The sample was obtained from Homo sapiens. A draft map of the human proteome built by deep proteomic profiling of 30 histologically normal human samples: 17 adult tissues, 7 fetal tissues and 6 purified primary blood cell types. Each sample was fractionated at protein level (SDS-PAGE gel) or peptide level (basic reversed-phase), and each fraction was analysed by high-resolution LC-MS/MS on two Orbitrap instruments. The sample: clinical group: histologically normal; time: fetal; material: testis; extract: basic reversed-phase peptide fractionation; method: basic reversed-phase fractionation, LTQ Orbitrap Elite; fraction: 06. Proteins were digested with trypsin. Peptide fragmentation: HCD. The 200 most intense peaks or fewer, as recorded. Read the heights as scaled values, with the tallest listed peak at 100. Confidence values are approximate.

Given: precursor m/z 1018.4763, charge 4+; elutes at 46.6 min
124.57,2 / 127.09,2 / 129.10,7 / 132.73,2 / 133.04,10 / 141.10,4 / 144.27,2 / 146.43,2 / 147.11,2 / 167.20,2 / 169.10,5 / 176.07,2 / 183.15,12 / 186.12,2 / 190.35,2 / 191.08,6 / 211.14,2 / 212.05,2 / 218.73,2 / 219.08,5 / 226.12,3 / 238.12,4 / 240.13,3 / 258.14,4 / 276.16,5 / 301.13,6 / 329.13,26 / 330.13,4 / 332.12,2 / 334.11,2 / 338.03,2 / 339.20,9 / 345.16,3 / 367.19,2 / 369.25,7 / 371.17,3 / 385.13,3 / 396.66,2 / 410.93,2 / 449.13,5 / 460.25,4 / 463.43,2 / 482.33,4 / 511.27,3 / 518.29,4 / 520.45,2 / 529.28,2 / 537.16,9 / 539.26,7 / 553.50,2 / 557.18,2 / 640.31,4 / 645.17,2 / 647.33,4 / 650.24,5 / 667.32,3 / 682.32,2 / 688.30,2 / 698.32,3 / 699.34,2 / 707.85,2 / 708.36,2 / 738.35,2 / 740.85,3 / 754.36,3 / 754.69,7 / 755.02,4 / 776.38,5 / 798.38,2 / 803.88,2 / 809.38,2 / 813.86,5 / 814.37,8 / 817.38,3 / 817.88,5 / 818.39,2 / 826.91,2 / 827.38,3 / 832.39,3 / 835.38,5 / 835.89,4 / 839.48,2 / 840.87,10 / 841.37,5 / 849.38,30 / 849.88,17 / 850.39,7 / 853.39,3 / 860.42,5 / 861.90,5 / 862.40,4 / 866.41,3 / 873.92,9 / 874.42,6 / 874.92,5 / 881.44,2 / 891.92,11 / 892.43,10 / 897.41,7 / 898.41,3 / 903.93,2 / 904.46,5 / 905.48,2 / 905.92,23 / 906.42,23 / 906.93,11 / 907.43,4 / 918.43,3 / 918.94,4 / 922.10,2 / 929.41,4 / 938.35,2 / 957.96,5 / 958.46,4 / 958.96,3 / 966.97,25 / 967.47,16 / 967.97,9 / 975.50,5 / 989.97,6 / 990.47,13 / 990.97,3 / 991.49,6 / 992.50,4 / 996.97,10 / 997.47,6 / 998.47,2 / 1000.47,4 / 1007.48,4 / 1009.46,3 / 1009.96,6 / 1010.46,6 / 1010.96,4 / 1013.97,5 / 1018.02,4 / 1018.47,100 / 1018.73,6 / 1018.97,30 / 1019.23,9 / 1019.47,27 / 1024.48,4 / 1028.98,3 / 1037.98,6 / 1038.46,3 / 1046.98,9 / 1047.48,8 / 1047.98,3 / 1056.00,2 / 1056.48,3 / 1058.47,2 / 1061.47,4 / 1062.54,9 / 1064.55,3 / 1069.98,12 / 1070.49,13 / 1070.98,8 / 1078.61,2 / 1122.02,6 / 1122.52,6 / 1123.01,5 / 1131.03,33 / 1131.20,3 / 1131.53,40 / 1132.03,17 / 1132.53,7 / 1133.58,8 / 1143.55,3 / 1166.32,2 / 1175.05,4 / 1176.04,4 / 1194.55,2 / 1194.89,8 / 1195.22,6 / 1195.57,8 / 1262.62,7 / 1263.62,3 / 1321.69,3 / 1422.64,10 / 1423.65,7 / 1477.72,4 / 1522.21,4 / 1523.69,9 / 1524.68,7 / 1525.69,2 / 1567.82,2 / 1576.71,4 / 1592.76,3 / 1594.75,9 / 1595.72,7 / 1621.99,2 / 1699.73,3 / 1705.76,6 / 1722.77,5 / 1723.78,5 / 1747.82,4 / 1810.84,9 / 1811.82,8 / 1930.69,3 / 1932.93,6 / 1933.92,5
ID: M[+15.9949]ADDNKLFREEFNALPAC[+57.0215]PIQATC[+57.0215]EAASKEENKEK, probability 0.99
Modifications: oxidation on M1, carbamidomethylation on C18 and carbamidomethylation on C24; Molecular formula: C171H272N48O61S3; Calculated mass: 4069.8820 Da; Precursor mass error: -1.4 ppm; Intensity explained: 66%
Annotated peaks: 129.10 (y1-H2O), 133.04 (imm C(cam)), 141.10 (int(PA-CO)), 147.11 (y1), 169.10 (int(PA)), 183.15 (int(LP-CO)), 191.08 (a2), 211.14 (int(LP)), 219.08 (b2), 258.14 (y2-H2O), 276.16 (y2), 329.13 (int(PAC[+57.0215])), 330.13 (int(PAC[+57.0215]) isotope), 334.11 (b3), 339.20 (int(PIQ)), 371.17 (int(C[+57.0215]PI)), 385.13 (b4-CH4SO), 449.13 (b4), 518.29 (y4), 539.26 (int(PAC[+57.0215]PI)), 647.33 (y5), 667.32 (int(PAC[+57.0215]PIQ)), 698.32 (y18+++), 754.36 (y20+++), 754.69 (y20+++ isotope), 755.02 (y20+++ 2nd isotope), 776.38 (y6), 813.86 (b13++), 814.37 (b13++ isotope), 840.87 (b14-NH3++), 841.37 (b14-NH3++ isotope), 849.38 (b14++), 849.88 (b14++ isotope), 850.39 (b14++ 2nd isotope), 853.39 (y15-NH3++), 861.90 (y15++), 862.40 (y15++ isotope), 897.41 (b15-NH3++), 904.46 (y7), 905.92 (b15++), 906.42 (b15++ isotope), 906.93 (b15++ 2nd isotope), 907.43 (b15++ 3rd isotope), 918.43 (y16++), 918.94 (y16++ isotope), 957.96 (y17-H2O++), 958.46 (y17-H2O++ isotope), 958.96 (y17-H2O++ 2nd isotope), 966.97 (y17++), 967.47 (y17++ isotope), 967.97 (y17++ 2nd isotope), 989.97 (b17++), 990.47 (b17++ isotope), 990.97 (b17++ 2nd isotope), 991.49 (y8), 992.50 (y8 isotope), 1013.97 (prec-H2O++++), 1018.47 (prec++++), 1018.73 (prec++++ isotope), 1037.98 (y18-H2O++), 1038.46 (y18-NH3++), 1046.98 (y18++), 1047.48 (y18++ isotope), 1047.98 (y18++ 2nd isotope), 1056.48 (b28+++), 1061.47 (b18-NH3++), 1062.54 (y9), 1069.98 (b18++), 1070.49 (b18++ isotope), 1070.98 (b18++ 2nd isotope), 1122.02 (y20-H2O++), 1122.52 (y20-H2O++ isotope), 1123.01 (y20-H2O++ 2nd isotope), 1131.03 (y20++), 1131.53 (y20++ isotope), 1132.03 (y20++ 2nd isotope), 1132.53 (y20++ 3rd isotope), 1133.58 (y10), 1175.05 (b20++), 1262.62 (y11), 1263.62 (y11 isotope), 1422.64 (y12), 1423.65 (y12 isotope), 1523.69 (y13), 1524.68 (y13 isotope), 1525.69 (y13 2nd isotope), 1576.71 (y14-H2O), 1594.75 (y14), 1705.76 (y15-NH3), 1722.77 (y15), 1723.78 (y15 isotope), 1810.84 (b15), 1811.82 (b15 isotope), 1932.93 (y17), 1933.92 (y17 isotope)